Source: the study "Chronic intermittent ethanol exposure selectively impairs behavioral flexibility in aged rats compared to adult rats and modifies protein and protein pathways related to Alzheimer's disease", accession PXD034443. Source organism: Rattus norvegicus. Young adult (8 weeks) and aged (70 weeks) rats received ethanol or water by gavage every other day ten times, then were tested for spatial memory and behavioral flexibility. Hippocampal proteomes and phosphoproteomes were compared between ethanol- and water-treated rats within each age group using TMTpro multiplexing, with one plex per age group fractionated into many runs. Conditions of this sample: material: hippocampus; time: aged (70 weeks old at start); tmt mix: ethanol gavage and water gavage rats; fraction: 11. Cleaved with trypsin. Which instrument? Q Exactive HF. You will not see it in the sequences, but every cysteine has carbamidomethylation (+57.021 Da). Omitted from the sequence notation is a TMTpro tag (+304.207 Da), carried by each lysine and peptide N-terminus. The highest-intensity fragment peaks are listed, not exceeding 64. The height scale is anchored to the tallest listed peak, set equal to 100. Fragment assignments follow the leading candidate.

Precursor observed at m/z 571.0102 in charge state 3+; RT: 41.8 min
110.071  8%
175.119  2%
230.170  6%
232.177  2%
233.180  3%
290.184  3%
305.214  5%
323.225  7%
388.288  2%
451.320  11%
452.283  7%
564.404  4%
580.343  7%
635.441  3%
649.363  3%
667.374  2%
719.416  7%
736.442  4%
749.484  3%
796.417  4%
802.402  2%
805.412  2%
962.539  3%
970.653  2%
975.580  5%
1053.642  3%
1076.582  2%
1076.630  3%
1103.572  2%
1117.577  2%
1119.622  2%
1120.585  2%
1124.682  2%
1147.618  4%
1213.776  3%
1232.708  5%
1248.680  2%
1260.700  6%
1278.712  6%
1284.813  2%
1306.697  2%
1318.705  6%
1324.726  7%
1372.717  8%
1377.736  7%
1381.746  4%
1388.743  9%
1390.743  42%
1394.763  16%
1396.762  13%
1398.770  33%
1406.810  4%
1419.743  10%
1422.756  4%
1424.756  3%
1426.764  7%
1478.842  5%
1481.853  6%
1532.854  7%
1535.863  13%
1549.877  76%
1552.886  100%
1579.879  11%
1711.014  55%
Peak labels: 451.320 y1, 564.404 y2, 635.441 y3, 749.484 y4, 975.580 y6, 452.283 b1, 580.343 b2, 736.442 b3, 962.539 b5, 1076.582 b6, 1147.618 b7, 1260.700 b8, 719.416 b3-NH3, 1119.622 a7, 1232.708 a8, 1711.014 parent, 305.214 whole tag
Matches:
1. FQRPENALK (90%)
Modifications: only the fixed ones | Mass error: +0.8 ppm | Bond coverage: 7 of 8 | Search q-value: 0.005 | Protein match: Eukaryotic translation initiation factor 3 subunit A (Eif3a, Q1JU68) | Protein positions: 5-13 | Species: Rattus norvegicus | Neutral mass: 1710.009 Da | Cleavage: one end was not made by the enzyme